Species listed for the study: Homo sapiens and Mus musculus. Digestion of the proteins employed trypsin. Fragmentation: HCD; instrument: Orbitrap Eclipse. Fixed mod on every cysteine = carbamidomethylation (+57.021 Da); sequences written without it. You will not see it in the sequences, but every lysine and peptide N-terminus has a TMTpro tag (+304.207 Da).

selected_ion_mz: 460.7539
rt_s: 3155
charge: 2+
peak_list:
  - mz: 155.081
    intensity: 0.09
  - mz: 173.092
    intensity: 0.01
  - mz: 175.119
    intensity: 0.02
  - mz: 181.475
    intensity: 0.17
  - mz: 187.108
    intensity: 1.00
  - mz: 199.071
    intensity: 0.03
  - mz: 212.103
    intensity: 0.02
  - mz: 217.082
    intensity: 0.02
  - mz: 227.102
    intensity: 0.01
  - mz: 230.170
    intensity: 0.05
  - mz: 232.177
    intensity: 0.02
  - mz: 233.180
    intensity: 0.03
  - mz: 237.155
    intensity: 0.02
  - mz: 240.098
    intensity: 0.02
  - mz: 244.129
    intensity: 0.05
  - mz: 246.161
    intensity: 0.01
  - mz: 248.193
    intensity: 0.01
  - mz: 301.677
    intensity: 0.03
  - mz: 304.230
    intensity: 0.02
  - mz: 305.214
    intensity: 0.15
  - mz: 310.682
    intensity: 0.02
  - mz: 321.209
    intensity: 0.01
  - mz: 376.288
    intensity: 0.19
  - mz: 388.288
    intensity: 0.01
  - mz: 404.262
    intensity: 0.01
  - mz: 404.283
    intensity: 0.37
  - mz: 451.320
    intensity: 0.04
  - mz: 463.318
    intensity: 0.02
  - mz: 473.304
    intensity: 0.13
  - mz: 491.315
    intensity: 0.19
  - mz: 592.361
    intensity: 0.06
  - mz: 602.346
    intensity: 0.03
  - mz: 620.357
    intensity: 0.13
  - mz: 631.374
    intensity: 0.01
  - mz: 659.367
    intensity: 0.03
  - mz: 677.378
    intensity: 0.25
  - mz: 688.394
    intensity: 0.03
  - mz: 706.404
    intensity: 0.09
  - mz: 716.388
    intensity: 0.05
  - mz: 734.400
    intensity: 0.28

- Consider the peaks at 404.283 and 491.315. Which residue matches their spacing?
  Observed 87.032, residue mass 87.032, matched to serine (S).

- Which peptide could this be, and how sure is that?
  VSEGGPA 0.95

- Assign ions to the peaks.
  187.108: y2
404.283: b1
734.400: b5
677.378: b4
376.288: a1
491.315: b2
305.214: intact tag
473.304: b2-H2O
620.357: b3
155.081: internal-GP
706.404: a5
592.361: a3
244.129: y3
716.388: b5-H2O
602.346: b3-H2O
199.071: internal-SE-H2O
659.367: b4-H2O
212.103: internal-GGP
217.082: internal-SE
463.318: a2

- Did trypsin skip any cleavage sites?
  Count: 0.

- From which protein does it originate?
  Tax1-binding protein 3 (TAX1BP3, O14907, Homo sapiens), residues 60 to 66 (shared; other genes: 1).